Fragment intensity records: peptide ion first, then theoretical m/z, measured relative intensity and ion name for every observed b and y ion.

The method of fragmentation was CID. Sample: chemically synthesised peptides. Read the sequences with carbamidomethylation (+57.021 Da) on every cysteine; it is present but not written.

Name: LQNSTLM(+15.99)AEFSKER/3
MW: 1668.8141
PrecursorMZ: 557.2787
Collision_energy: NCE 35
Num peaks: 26
175.119 1 y1
242.150 8 b2
260.148 1 y4²⁺
304.162 1 y2
333.682 1 y5²⁺
356.193 1 b3
398.203 1 y6²⁺
432.257 1 y3
433.722 1 y7²⁺
443.225 1 b4
507.240 2 y8²⁺
519.289 4 y4
614.306 4 y10²⁺
657.822 11 y11²⁺
666.357 3 y5
683.837 1 b12²⁺
714.843 100 y12²⁺
778.872 6 y13²⁺
795.400 1 y6
804.392 1 b7
866.437 1 y7
875.429 1 b8
1004.472 1 b9
1013.472 1 y8
1126.556 1 y9
1151.540 1 b10

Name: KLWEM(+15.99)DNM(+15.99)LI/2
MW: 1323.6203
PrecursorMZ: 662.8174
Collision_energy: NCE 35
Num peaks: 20
242.186 1 b2
245.186 9 y2
392.221 3 y3
410.189 1 b6²⁺
428.266 10 b3
467.210 2 b7²⁺
506.264 4 y4
540.728 100 b8²⁺
557.308 7 b4
597.270 100 b9²⁺
621.291 5 y5
704.344 6 b5
768.327 4 y6
819.371 3 b6
897.369 7 y7
933.413 5 b7
1080.449 30 b8
1083.448 4 y8
1193.533 6 b9
1196.533 1 y9

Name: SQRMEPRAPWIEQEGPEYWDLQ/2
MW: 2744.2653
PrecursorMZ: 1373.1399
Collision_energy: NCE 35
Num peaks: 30
503.239 1 b4
561.267 1 y4
632.282 11 b5
724.330 1 y5
729.335 1 b6
741.370 1 b12²⁺
805.399 1 b13²⁺
853.373 1 y6
869.920 4 b14²⁺
885.436 1 b7
898.431 1 b15²⁺
946.957 1 b16²⁺
950.425 1 y7
956.473 1 b8
1007.447 5 y8
1008.976 3 y16²⁺
1011.479 13 b17²⁺
1053.526 1 b9
1093.010 1 b18²⁺
1122.024 1 y18²⁺
1136.490 1 y9
1186.050 2 b19²⁺
1187.544 1 y19²⁺
1239.605 1 b10
1243.563 100 b20²⁺
1264.548 2 y10
1265.595 2 y20²⁺
1300.105 7 b21²⁺
1329.624 1 y21²⁺
1352.689 1 b11

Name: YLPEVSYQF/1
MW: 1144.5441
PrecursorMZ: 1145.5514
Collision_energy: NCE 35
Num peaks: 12
374.207 1 b3
457.208 3 y3
503.250 2 b4
544.240 1 y4
602.318 11 b5
643.309 6 y5
689.350 7 b6
772.351 1 y6
852.414 23 b7
869.404 100 y7
980.472 42 b8
982.488 1 y8

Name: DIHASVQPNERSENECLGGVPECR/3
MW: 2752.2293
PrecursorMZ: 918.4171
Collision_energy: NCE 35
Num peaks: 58
281.126 1 y4²⁺
312.161 1 b6²⁺
335.150 5 y2
359.171 1 y6²⁺
366.177 11 b3
376.190 1 b7²⁺
437.214 8 b4
444.224 1 y8²⁺
464.192 1 y3
524.239 5 y9²⁺
524.246 5 b5
546.259 1 b10²⁺
561.245 16 y4
623.315 4 b6
624.310 2 b11²⁺
660.313 2 y5
667.826 1 b12²⁺
710.303 1 y12²⁺
717.335 5 y6
732.347 3 b13²⁺
751.373 11 b7
753.819 1 y13²⁺
774.356 13 y7
789.369 3 b14²⁺
831.870 10 y14²⁺
848.426 1 b8
853.890 4 b15²⁺
887.440 8 y8
896.391 5 y15²⁺
953.413 2 y16²⁺
962.469 1 b9
990.447 11 b17²⁺
1001.939 80 y17²⁺
1018.958 6 b18²⁺
1047.469 11 b19²⁺
1047.471 11 y9
1065.968 30 y18²⁺
1091.512 1 b10
1097.003 29 b20²⁺
1115.502 31 y19²⁺
1145.530 1 b21²⁺
1159.018 100 y20²⁺
1176.514 3 y10
1194.537 93 y21²⁺
1210.051 7 b22²⁺
1247.613 1 b11
1263.066 7 y22²⁺
1290.066 1 b23²⁺
1290.557 5 y11
1319.609 1 y23²⁺
1334.645 1 b12
1419.599 1 y12
1463.687 1 b13
1506.631 1 y13
1577.730 1 b14
1662.732 1 y14
1706.773 1 b15
1866.803 1 b16